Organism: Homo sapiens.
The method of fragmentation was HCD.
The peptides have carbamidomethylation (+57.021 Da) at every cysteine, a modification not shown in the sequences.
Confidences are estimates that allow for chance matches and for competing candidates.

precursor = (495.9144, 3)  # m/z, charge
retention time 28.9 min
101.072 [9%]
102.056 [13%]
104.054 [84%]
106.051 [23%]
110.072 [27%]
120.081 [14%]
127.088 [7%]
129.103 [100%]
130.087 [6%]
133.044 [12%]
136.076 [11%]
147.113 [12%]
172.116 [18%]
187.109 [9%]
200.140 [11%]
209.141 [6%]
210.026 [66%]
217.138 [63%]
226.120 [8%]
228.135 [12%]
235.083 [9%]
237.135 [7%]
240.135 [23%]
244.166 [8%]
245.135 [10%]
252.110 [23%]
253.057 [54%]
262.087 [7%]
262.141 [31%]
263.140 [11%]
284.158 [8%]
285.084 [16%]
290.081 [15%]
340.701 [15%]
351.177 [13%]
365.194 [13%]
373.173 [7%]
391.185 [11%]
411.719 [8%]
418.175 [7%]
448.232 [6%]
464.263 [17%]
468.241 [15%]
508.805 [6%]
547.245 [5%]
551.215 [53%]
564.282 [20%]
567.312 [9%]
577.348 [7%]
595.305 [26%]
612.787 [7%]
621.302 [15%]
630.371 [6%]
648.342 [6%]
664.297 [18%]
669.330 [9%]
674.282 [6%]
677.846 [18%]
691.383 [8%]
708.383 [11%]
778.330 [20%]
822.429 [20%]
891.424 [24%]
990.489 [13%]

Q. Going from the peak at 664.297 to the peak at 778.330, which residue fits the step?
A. The gap amounts to 114.033; the matching residue is asparagine (N) at residue mass 114.043.

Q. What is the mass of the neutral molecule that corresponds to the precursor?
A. 1484.721 Da, where the mass equals 3 times (m/z − 1.00728).

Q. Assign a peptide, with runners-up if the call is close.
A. MLNHVLNICEKD, 99%

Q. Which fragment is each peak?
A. immonium E 102.056, immonium M 104.054, immonium H 110.072, immonium C(cam) 133.044, int. LN-CO 200.140, int. HV-CO 209.141, a2 217.138, int. LN 228.135, int. HV 237.135, b2 245.135, int. NH 252.110, int. CE-CO 262.087, y2 262.141, int. CE 290.081, int. NHV 351.177, int. LNH 365.194, y3-H2O 373.173, y3 391.185, b7²⁺ 411.719, int. CEK 418.175, int. LNHV 464.263, y4 551.215, y9²⁺ 564.282, a5 567.312, b5 595.305, b10²⁺ 612.787, y10²⁺ 621.302, y5 664.297, y11-NH3²⁺ 669.330, y11²⁺ 677.846, b6 708.383, y6 778.330, b7 822.429, y7 891.424, y8 990.489

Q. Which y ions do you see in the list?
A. y2, y3, y4, y5, y6, y7, y8, y9, y10 and y11.

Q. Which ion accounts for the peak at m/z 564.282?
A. That's y9²⁺ at m/z 564.282, in other words the last 9 residues (HVLNICEKD), charge 2+.

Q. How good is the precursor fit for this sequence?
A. Using the theoretical m/z of 495.9111, one obtains an error of +6.6 ppm.